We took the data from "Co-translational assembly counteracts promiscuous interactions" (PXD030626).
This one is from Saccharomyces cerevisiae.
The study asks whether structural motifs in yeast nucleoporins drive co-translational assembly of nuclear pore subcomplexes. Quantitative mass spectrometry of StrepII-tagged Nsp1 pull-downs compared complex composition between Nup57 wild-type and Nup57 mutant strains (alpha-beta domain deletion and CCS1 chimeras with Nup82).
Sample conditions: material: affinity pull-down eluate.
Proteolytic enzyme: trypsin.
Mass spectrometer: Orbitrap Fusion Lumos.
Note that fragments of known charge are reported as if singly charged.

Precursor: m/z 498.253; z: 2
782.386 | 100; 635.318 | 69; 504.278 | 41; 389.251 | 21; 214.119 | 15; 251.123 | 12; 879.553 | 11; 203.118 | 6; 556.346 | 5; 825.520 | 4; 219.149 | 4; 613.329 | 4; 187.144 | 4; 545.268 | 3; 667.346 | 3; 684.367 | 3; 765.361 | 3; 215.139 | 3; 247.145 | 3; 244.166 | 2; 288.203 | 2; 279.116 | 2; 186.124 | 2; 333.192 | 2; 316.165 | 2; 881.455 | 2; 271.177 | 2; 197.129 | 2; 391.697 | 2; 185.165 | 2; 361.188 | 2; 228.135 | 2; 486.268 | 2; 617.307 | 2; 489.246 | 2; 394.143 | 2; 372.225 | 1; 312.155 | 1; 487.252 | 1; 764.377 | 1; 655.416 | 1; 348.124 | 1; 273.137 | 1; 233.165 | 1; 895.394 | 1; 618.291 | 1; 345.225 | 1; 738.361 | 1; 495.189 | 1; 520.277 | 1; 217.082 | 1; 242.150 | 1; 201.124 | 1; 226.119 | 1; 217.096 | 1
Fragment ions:
- 186.124: a3
- 187.144: internal TL-CO
- 197.129: internal TL-H2O
- 214.119: b3
- 215.139: internal TL
- 217.082: internal DT
- 219.149: internal VF-CO
- 247.145: internal VF
- 251.123: internal FM-CO
- 271.177: y2-NH3
- 279.116: internal FM
- 288.203: y2
- 333.192: a4
- 348.124: internal MDT
- 361.188: b4
- 372.225: y3-NH3
- 389.251: y3
- 391.697: y6 2+
- 394.143: internal FMD
- 486.268: y4-H2O
- 487.252: y4-NH3
- 489.246: precursor-H2O 2+
- 495.189: internal FMDT
- 504.278: y4
- 617.307: y5-H2O
- 618.291: y5-NH3
- 635.318: y5
- 764.377: y6-H2O
- 765.361: y6-NH3
- 782.386: y6
- 881.455: y7
Best hit: GGVFMDTLR [high]
Modified residues: none
Chemical formula: C43H70N12O13S
Monoisotopic mass: 994.4906 Da
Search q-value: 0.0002
Observed mass: 994.491 Da
Order not fixed by the main ion series: L8-R9